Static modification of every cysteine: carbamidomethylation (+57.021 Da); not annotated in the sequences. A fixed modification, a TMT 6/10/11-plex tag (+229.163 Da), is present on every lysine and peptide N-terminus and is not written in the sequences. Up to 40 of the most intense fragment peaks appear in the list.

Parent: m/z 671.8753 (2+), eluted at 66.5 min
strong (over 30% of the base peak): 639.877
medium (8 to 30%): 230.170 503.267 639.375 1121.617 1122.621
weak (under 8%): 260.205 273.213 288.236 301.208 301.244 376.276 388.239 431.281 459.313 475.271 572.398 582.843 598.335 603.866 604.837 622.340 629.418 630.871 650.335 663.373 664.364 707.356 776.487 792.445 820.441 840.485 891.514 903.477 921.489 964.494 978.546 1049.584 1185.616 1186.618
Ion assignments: {"376.276": "y1", "840.485": "y5", "301.208": "b1", "388.239": "b2", "503.267": "b3", "650.335": "b4", "707.356": "b5", "820.441": "b6", "459.313": "y2-CH4SO", "572.398": "y3-CH4SO", "629.418": "y4-CH4SO", "776.487": "y5-CH4SO", "891.514": "y6-CH4SO", "978.546": "y7-CH4SO", "903.477": "b7-CH4SO", "273.213": "a1", "475.271": "a3", "622.340": "a4", "792.445": "a6", "639.877": "prec-CH4SO++", "230.170": "tag ion"}
Top candidate: ASDFGLM(ox)K
Confidence in the match: near certain
Alternative assignments: n/a
Modifications: oxidation on M7
Chemical formula: C54[13C]8H101N11[15N]2O17S
Matched intensity: 70%
Cleavages seen: 7 of 7
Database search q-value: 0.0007
From protein: Glucose-1-phosphate adenylyltransferase (glgC, Q31QN4)
Neutral mass: 1341.736 Da
Order not fixed by the main ion series: none

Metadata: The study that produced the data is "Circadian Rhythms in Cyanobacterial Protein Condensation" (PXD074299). Taxon: Synechococcus elongatus PCC 7942 = FACHB-805. Pellet and supernatant proteins chloroform-methanol extracted, trypsin digested, TMT labelled and fractionated; nano C18 Reprosil column, 180 min ACN gradient, Orbitrap Fusion Lumos DDA top20 HCD. The sample: strain: PCC 7942; time: dusk; extract: insoluble pellet fraction. Proteolytic enzyme: trypsin. Spectra were acquired by HCD fragmentation; the instrument was Orbitrap Fusion Lumos.